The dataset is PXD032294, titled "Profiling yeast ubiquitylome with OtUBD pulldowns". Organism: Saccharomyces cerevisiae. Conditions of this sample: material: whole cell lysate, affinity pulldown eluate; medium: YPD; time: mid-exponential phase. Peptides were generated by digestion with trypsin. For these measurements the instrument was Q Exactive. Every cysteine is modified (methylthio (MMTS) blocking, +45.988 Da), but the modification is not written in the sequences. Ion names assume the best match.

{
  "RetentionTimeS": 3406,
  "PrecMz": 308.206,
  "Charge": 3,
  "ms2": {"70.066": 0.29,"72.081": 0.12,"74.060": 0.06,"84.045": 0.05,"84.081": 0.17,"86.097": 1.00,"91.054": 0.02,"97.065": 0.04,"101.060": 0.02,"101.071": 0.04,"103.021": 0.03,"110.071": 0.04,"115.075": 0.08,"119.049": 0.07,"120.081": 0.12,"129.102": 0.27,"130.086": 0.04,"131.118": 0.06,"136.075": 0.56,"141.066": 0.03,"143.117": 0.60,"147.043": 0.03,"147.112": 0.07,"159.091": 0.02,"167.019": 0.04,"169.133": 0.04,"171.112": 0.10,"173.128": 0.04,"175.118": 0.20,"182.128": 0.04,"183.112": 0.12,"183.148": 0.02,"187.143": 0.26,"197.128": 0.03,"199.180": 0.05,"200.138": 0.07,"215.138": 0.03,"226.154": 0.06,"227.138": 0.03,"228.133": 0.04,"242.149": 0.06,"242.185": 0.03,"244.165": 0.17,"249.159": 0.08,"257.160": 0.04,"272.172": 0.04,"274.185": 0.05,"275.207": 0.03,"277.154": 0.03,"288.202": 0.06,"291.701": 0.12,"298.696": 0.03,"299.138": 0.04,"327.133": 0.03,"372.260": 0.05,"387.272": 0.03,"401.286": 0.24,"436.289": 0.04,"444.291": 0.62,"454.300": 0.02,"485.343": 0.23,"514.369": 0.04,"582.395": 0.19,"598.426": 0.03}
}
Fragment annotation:
86.097,L/I immonium
70.066,P immonium
129.102,y(1)-18
485.343,y(4)
582.395,y(5)
84.081,K-17 immonium
72.081,V immonium
291.701,y(5)^2
147.112,y(1)
74.060,y(1)^2
242.149,b(2)
84.045,Q-17 immonium
130.086,y(1)-17
101.071,Q immonium
436.289,PPLK internal
275.207,y(2)
ID: LQVPPLKK
Probability: 85%
Runners-up: none found
Intensity explained: 38%
Bond coverage: 5 of 7
From protein: tRNA (guanine(26)-N(2))-dimethyltransferase, mitochondrial (TRM1, P15565)
Organism: Saccharomyces cerevisiae
Order not shown by the fragments: L1-Q2, P5-L6